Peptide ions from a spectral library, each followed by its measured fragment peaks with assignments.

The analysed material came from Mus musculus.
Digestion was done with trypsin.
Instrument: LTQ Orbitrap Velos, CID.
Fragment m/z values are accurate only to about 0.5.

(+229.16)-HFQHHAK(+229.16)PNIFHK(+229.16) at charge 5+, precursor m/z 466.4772
230.2	21	?
257.3	18	?
300.1	12	?
321.8	10	?
344.1	44	?
367.3	10	b1
376.3	53	y1
377.2	8	y1 iso1
388.4	21	?
389.7	18	?
390.5	10	?
400.4	19	?
407.7	11	?
409.4	14	?
411.2	23	?
418.1	11	?
422.4	29	?
423.2	10	?
427.4	8	?
431.3	9	?
436.3	9	?
437.4	8	?
438.6	16	?
444.5	20	?
445.3	37	?
446.1	15	?
447.8	25	?
449.1	24	?
450.0	11	?
451.2	11	?
452.4	16	?
454.2	12	?
455.2	13	?
457.8	58	?
458.6	20	?
459.5	20	?
460.7	34	?
489.2	13	?
491.5	17	?
492.8	9	y6++
493.7	34	?
513.3	37	y2
514.4	20	?
517.5	77	y9+++
519.5	35	b9+++
539.5	14	?
544.2	17	?
546.5	9	?
547.7	17	?
551.7	11	?
557.2	100	b10+++
563.2	35	y10+++
589.4	70	?
596.9	13	?
600.4	8	?
604.3	16	?
606.3	70	?
642.4	14	b3 or y3-H2O
774.5	10	?
775.5	13	y9++
776.5	9	?
777.4	8	?
778.5	11	b9++
779.4	8	?
Match confidence: 99%